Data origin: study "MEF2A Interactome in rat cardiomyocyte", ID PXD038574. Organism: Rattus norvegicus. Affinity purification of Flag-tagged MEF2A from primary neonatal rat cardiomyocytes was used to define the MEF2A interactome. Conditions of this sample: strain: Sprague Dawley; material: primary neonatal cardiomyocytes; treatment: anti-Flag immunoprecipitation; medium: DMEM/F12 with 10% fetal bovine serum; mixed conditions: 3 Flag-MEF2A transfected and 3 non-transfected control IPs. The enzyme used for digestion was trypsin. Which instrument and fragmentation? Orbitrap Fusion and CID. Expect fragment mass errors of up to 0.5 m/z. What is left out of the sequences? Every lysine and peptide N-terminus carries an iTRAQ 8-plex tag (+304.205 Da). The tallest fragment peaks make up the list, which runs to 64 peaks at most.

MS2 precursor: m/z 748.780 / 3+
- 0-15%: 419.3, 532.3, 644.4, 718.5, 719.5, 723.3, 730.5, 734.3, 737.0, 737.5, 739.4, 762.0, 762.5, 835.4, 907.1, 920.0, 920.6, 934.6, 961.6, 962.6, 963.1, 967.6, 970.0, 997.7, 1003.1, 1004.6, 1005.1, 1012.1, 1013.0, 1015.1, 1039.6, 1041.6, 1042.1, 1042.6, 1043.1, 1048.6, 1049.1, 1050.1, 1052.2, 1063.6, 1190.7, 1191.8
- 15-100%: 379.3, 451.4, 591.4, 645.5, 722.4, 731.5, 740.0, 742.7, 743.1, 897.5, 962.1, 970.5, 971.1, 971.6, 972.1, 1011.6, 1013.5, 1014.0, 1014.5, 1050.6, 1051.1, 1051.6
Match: TNSDIVEALNKK (90%)
PTMs: only the fixed ones | Monoisotopic mass: 2243.3253 Da | Cleavages seen: 7 of 11 | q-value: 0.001
Identified fragments: 451.4 -> y1, 532.3 -> b7^2, 722.4 -> b4, 723.3 -> b4 M+1, 743.1 -> p-18^3, 762.0 -> y8^2, 835.4 -> b5, 897.5 -> b11^2, 920.0 -> y11^2, 934.6 -> b6, 997.7 -> y3, 1063.6 -> b7